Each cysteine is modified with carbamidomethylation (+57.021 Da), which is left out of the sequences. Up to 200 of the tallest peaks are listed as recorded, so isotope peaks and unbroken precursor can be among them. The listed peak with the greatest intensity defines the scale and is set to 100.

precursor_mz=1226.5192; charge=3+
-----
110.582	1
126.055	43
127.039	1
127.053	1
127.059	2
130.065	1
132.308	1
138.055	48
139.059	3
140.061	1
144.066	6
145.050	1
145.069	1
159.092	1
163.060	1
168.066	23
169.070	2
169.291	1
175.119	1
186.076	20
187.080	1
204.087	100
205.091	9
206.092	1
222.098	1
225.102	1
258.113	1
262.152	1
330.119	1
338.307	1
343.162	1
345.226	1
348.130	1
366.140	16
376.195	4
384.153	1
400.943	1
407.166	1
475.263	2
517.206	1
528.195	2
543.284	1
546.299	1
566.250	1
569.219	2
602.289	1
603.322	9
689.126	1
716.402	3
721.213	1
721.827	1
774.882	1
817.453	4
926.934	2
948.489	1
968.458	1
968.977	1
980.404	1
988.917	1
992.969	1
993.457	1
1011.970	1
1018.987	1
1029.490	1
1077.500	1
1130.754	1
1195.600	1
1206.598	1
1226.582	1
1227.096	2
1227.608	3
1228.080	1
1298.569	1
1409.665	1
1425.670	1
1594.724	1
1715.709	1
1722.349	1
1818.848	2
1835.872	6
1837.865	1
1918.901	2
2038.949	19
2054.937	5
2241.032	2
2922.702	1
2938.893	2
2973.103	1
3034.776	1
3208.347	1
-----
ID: WTNDLGSNMTIGAVNSR carrying about 1841 Da of N-glycan of unsettled composition, taking the precursor as the M+1 isotope peak
P(correct): 90%
Peak labels:
ion	m/z
oxonium HexNAc fragment	138.055
oxonium HexNAc fragment isotope	139.059
oxonium HexNAc fragment 2nd isotope	140.061
oxonium HexNAc fragment	144.066
oxonium HexNAc fragment isotope	145.069
oxonium HexNAc-2H2O	168.066
oxonium HexNAc-2H2O isotope	169.070
y1	175.119
oxonium HexNAc-H2O	186.076
oxonium HexNAc-H2O isotope	187.080
oxonium HexNAc	204.087
oxonium HexNAc isotope	205.091
oxonium HexNAc 2nd isotope	206.092
y2	262.152
int NDL	343.162
oxonium HexHexNAc	366.140
y3	376.195
y4	475.263
oxonium Hex2HexNAc	528.195
y5	546.299
y6	603.322
y7	716.402
y8	817.453
Y0	1835.872
Y1	2038.949

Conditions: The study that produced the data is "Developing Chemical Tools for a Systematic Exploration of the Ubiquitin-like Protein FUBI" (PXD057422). The sample was obtained from Homo sapiens. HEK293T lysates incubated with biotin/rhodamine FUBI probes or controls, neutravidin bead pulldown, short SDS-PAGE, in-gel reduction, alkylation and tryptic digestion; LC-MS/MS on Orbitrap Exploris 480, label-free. Sample details: strain: HEK293T; material: cell lysate pulldown; extract: neutravidin affinity pulldown. Digestion of the proteins employed trypsin. Data were collected on Orbitrap Exploris 480. Where isotope peaks gave a fragment's charge, it was converted to its singly charged m/z.